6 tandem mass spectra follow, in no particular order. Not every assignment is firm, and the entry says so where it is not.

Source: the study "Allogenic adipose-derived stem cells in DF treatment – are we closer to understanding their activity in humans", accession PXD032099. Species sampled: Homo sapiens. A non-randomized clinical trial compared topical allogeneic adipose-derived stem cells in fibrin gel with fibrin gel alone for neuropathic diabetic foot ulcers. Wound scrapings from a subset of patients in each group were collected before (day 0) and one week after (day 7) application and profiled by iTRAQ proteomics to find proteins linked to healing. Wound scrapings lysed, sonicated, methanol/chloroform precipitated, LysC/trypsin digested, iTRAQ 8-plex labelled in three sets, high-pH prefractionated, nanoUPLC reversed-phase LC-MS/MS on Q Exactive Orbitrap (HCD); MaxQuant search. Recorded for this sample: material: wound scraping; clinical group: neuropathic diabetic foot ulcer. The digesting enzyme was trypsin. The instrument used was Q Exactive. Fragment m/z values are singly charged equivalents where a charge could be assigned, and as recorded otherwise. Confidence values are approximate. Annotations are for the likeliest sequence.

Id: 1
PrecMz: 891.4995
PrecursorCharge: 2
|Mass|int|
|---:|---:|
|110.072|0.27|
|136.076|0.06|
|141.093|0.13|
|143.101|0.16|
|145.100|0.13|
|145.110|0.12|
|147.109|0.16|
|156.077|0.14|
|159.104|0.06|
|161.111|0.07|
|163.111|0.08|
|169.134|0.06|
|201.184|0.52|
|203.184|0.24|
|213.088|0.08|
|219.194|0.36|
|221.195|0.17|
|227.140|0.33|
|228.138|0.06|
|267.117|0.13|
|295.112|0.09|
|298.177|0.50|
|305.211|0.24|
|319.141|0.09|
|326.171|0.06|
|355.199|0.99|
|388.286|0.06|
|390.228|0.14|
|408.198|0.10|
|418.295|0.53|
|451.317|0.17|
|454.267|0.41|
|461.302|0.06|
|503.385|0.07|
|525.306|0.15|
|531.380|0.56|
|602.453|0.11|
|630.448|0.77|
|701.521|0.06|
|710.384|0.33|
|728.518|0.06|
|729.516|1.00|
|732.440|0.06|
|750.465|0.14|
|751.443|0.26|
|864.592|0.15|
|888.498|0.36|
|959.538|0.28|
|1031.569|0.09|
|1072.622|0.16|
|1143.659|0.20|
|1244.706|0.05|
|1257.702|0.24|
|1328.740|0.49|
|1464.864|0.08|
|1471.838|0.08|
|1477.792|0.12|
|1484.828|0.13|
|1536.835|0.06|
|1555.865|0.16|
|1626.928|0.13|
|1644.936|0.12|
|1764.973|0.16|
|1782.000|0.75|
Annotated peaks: no ion series assigned
Proposed sequence: no reliable match

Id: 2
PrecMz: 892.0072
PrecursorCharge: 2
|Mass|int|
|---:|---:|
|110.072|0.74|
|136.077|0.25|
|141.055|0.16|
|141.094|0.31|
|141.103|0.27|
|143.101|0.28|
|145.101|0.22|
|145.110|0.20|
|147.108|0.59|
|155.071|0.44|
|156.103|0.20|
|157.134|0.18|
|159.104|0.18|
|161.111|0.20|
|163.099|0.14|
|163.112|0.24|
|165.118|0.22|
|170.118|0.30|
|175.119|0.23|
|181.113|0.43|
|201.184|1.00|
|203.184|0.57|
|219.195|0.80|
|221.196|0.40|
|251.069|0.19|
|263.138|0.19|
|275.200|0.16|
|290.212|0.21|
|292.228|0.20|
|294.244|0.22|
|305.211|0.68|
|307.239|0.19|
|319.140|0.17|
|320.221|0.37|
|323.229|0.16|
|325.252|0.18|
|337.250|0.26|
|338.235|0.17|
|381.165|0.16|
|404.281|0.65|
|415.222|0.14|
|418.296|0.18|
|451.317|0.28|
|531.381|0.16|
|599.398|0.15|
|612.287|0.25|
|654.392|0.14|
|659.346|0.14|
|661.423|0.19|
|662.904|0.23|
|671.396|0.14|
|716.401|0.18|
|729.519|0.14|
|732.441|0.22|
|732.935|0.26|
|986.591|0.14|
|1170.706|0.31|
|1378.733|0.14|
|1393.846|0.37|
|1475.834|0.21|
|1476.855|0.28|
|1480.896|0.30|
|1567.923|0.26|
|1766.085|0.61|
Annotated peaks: {"y2 +YH": 319.140, "y13": 1378.733, "b1 +[iTRAQ8plex]-V": 404.281, "b8": 986.591, "b10 +LA": 1170.706, "b11++ +H": 654.392, "b12++ +R": 732.441, "H immonium": 110.072, "Y immonium": 136.077, "cleaved tag": 305.211}
Proposed sequence: [iTRAQ8plex]-VVAGVANALAHRYH at M+1
How sure: outside chance
Alternatives: none

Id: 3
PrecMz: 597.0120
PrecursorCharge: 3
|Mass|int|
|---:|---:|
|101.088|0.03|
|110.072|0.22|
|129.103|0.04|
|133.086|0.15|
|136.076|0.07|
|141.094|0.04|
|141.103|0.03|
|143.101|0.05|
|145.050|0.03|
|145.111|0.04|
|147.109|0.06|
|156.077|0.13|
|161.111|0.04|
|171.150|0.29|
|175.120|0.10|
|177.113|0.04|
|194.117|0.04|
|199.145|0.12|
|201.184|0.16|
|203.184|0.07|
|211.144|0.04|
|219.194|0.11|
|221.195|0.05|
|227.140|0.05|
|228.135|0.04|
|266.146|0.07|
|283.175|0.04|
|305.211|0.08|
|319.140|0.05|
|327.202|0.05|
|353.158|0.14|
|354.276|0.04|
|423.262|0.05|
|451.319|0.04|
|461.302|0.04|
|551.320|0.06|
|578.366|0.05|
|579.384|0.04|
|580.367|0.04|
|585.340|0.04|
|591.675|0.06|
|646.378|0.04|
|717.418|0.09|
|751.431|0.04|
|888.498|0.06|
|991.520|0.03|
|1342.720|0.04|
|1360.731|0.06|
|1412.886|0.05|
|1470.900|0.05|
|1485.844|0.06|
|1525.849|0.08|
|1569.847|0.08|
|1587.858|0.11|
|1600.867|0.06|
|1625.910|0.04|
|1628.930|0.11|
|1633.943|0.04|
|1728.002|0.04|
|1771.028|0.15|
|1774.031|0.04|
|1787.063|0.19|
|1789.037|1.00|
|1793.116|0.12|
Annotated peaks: {"y1 +H": 156.077, "y2 +Y": 319.140, "y3 +K[iTRAQ8plex]": 751.431, "y4 +H": 888.498, "b2 +[iTRAQ8plex]-GV": 461.302, "b4 +AN": 646.378, "b5 +A": 717.418, "b9": 1470.900, "b10 +Y": 1633.943, "parent": 1789.037, "H immonium": 110.072, "Y immonium": 136.076, "cleaved tag": 305.211}
Proposed sequence: [iTRAQ8plex]-GVANALAHK[iTRAQ8plex]YH
How sure: probable
Alternatives: none
Molecular formula: C67[13C]14H129N23[15N]2O20 | Cleavage: one end was not made by the enzyme | Stretches of unproven order: G1-V2, A3-N4, L6-A7

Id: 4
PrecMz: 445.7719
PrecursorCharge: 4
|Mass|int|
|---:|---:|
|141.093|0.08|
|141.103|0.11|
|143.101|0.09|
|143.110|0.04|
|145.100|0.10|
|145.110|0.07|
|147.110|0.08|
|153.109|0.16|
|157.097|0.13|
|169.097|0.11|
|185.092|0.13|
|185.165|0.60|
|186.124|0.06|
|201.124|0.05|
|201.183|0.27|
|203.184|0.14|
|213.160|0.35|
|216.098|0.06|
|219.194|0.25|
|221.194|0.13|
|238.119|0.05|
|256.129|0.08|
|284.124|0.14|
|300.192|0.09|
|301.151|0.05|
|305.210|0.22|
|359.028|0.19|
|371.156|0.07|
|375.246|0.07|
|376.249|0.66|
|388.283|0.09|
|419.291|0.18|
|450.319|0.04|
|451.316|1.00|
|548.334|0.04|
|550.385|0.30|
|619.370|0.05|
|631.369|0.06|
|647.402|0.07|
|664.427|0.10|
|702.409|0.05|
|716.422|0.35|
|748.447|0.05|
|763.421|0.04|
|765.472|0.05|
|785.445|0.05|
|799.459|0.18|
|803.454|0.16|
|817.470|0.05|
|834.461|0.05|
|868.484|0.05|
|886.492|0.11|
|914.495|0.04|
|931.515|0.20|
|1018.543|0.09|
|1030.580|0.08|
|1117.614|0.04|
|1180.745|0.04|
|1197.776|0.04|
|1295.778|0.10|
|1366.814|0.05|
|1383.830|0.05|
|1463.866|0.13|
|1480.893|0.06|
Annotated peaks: {"y1 +K[iTRAQ8plex]": 451.316, "y2 +V": 550.385, "y3 +N": 664.427, "y4 +T": 765.472, "y5 +K[iTRAQ8plex]": 1197.776, "y7 +AD": 1383.830, "y8 +P": 1480.893, "b2 +VL": 213.160, "b3 +S": 300.192, "y3-NH3": 647.402, "y4-NH3": 748.447, "y5-NH3": 1180.745, "y6-NH3": 1295.778, "y7-NH3": 1366.814, "y8-NH3": 1463.866, "a2": 185.165, "SPA-H2O internal": 238.119, "SPA internal": 256.129, "PAD internal": 284.124, "SPAD internal": 371.156, "ADK[iTRAQ8plex] internal": 619.370, "PADK[iTRAQ8plex] internal": 716.422, "DK[iTRAQ8plex]TN internal": 763.421, "PADK[iTRAQ8plex]T internal": 817.470, "PADK[iTRAQ8plex]TN internal": 931.515, "cleaved tag": 305.210}
Proposed sequence: VLSPADK[iTRAQ8plex]TNVK[iTRAQ8plex]
How sure: secure
Alternatives: none
Molecular formula: C65[13C]14H138N20[15N]2O23 | Stretches of unproven order: V1-L2, A5-D6

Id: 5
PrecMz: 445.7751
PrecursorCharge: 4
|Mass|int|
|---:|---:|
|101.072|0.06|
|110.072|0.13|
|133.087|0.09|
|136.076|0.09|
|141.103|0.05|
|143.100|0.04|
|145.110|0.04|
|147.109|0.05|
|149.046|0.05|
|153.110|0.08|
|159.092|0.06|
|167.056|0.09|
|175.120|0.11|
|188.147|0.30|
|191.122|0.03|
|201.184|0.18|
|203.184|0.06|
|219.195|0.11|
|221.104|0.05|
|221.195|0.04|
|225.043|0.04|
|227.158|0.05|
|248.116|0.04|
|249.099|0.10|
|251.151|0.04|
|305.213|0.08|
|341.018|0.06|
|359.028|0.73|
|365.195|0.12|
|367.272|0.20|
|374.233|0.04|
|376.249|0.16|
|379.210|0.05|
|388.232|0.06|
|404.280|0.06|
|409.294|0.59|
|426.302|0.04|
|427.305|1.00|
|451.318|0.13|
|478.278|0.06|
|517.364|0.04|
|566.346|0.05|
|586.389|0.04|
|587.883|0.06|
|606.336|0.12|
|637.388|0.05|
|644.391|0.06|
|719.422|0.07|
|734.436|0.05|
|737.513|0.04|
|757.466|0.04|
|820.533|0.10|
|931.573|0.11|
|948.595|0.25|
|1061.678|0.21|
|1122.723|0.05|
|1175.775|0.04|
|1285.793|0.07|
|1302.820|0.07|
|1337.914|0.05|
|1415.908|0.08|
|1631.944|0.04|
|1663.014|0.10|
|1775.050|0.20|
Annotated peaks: {"y1 +R": 175.120, "y3 +NV": 388.232, "y4 +K[iTRAQ8plex]": 820.533, "y5 +Q": 948.595, "y6 +L": 1061.678, "y7++ +L": 587.883, "y8 +Q": 1302.820, "y9 +I": 1415.908, "b3 +VQH": 365.195, "b4 +I": 478.278, "b5 +Q": 606.336, "b6 +L": 719.422, "y5-NH3": 931.573, "y8-NH3": 1285.793, "QHI internal": 379.210, "Q immonium": 101.072, "H immonium": 110.072, "cleaved tag": 305.213}
Proposed sequence: VQHIQLLQK[iTRAQ8plex]NVR
How sure: secure
Alternatives: none
Molecular formula: C72[13C]7H138N25[15N]O20 | Stretches of unproven order: V1-H3, N10-V11

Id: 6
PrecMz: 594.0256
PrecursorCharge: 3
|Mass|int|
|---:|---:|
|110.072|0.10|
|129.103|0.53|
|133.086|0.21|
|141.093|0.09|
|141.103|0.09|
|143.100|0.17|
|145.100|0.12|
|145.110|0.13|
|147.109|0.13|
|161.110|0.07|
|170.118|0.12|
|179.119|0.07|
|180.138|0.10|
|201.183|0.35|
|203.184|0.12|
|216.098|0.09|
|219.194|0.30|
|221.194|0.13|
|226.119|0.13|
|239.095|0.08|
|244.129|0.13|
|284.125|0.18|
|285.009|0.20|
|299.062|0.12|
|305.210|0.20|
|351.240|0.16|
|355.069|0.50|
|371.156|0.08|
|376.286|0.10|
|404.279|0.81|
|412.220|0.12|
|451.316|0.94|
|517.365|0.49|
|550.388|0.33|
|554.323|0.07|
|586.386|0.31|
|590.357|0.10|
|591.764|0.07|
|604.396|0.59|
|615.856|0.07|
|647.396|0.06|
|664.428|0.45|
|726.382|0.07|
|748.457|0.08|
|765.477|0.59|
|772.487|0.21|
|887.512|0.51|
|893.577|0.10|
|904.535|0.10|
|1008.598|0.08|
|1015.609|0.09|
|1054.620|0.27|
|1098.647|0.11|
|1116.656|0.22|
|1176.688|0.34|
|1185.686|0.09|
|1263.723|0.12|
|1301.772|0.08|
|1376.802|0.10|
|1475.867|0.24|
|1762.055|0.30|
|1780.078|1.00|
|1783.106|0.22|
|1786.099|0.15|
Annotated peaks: {"y1 +K[iTRAQ8plex]": 451.316, "y2 +V": 550.388, "y3 +N": 664.428, "y4 +T": 765.477, "b7": 1015.609, "b8 +T": 1116.656, "b9++ +N": 615.856, "y3-NH3": 647.396, "y4-NH3": 748.457, "b8-H2O": 1098.647, "parent": 1780.078, "PAD internal": 284.125, "SPAD internal": 371.156, "cleaved tag": 305.210}
Proposed sequence: VLSPADK[iTRAQ8plex]TNVK[iTRAQ8plex]
How sure: uncertain
Alternatives: none